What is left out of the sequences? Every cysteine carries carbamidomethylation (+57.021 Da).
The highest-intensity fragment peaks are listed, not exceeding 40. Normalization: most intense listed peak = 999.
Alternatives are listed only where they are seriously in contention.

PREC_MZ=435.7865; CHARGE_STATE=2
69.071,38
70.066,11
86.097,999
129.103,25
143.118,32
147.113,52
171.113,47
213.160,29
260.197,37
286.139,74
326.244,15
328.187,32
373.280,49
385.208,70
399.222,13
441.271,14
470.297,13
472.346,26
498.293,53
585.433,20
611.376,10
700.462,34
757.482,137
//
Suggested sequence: IGDIVLLK
P(correct): 99%
PTMs: none
Chemical formula: C41H75N9O11
Calculated monoisotopic mass: 869.5586 Da
Mass error: -0.2 ppm
Bond coverage: 7 of 7
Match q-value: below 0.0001
Source protein: Zinc-ribbon domain-containing protein (NVIE_024670, A0A060HTD4)
Precursor neutral mass: 869.558 Da
Residues the ladder does not order: none
Peak assignments:
147.113 → y1
260.197 → y2
373.280 → y3
472.346 → y4
585.433 → y5
700.462 → y6
757.482 → y7
171.113 → b2
286.139 → b3
399.222 → b4
498.293 → b5
611.376 → b6
129.103 → y1-H2O
143.118 → a2
470.297 → a5
213.160 → int(IV)
326.244 → int(IVL)
328.187 → int(DIV)
385.208 → int(GDIV)
441.271 → int(DIVL)
86.097 → L/I immonium

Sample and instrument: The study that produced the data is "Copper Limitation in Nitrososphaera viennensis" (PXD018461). Sample source (organism): Nitrososphaera viennensis EN76. The enzyme used for digestion was trypsin. Measurements were performed with Q Exactive Plus as the instrument. Where isotope peaks gave a fragment's charge, it was converted to its singly charged m/z.